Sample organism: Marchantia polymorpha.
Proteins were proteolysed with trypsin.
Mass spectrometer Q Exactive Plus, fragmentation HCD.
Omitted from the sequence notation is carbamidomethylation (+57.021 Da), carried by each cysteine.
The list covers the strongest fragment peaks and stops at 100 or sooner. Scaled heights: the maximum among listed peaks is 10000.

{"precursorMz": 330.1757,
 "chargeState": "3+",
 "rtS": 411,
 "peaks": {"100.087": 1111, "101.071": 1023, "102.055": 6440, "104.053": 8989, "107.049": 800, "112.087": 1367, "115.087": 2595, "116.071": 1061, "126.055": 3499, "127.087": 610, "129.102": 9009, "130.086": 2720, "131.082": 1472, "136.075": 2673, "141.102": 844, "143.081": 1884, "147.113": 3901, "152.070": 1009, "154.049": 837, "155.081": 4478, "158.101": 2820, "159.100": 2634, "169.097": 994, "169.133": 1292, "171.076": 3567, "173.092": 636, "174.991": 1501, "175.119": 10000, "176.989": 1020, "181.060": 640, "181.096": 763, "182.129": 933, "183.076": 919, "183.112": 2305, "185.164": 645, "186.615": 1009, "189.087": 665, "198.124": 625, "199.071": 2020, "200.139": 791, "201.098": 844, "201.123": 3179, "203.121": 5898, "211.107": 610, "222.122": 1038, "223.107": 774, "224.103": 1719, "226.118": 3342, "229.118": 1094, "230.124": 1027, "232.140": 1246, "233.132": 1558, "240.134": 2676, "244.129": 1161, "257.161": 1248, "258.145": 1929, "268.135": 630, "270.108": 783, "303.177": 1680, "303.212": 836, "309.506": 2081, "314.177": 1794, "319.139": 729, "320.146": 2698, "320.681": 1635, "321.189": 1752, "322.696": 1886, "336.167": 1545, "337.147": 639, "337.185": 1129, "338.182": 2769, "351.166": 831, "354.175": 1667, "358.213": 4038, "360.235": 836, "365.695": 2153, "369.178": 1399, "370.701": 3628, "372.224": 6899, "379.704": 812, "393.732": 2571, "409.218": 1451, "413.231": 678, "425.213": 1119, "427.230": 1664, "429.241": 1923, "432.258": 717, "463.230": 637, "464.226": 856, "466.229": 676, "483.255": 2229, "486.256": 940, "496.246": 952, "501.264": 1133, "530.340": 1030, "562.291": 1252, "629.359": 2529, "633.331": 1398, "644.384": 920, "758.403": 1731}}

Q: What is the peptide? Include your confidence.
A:
1) MVEKEPQK (prob. 99%)

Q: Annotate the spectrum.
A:
147.113	y1
372.224	y3
186.615	y3^2+
501.264	y4
629.359	y5
758.403	y6
379.704	y6^2+
429.241	y7^2+
129.102	y1-18
130.086	y1-17
257.161	y2-18
258.145	y2-17
483.255	y4-18
370.701	y6-18^2+
203.121	a2
486.256	VEKE internal
101.071	Imm-Q
102.055	Imm-E
104.053	Imm-M

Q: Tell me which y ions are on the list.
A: y1, y3, y4, y5, y6 and y7.

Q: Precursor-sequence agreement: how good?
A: That is an error of -0.7 ppm, since the calculated m/z is 330.1759.